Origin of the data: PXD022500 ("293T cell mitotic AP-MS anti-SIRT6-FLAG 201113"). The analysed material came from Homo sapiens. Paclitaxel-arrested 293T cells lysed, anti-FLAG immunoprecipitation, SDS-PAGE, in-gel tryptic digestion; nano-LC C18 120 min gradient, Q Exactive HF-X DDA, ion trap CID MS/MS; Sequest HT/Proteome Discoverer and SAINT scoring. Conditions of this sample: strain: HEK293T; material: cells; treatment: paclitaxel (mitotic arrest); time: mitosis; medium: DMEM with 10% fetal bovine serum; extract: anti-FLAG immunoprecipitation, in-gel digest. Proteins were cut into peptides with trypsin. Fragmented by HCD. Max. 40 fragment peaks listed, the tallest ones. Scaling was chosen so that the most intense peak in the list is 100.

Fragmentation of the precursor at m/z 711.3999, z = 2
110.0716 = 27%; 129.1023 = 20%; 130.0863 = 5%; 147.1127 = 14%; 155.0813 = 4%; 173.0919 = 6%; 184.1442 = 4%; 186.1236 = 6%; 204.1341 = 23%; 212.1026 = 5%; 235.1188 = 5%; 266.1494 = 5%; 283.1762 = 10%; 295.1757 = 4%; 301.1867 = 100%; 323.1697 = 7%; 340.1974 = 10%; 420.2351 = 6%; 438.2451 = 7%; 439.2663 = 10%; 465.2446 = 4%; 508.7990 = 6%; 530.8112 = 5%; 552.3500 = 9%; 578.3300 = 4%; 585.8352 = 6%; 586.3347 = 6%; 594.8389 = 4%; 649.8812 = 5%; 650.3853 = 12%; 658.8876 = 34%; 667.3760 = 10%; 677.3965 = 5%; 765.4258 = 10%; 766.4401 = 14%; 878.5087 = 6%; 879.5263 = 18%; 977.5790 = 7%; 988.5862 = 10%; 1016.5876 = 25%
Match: KQM[Carbamidomethyl]VIDVLHPGK
Match confidence: 0.40
Lower-ranked matches: [Carbamidomethyl]-KQMVIDVLHPGK 0.25; K[Carbamidomethyl]QMVIDVLHPGK 0.20; anything else 0.15
Ion assignments (first sequence): 110.0716 -> imm(H), 129.1023 -> y1-H2O, 130.0863 -> y1-NH3, 147.1127 -> y1, 155.0813 -> int. PG, 186.1236 -> y2-H2O, 204.1341 -> y2, 235.1188 -> int. HP, 283.1762 -> y3-H2O, 301.1867 -> y3, 420.2351 -> y4-H2O, 438.2451 -> y4, 465.2446 -> int. DVLH, 765.4258 -> y7, 878.5087 -> y8, 977.5790 -> y9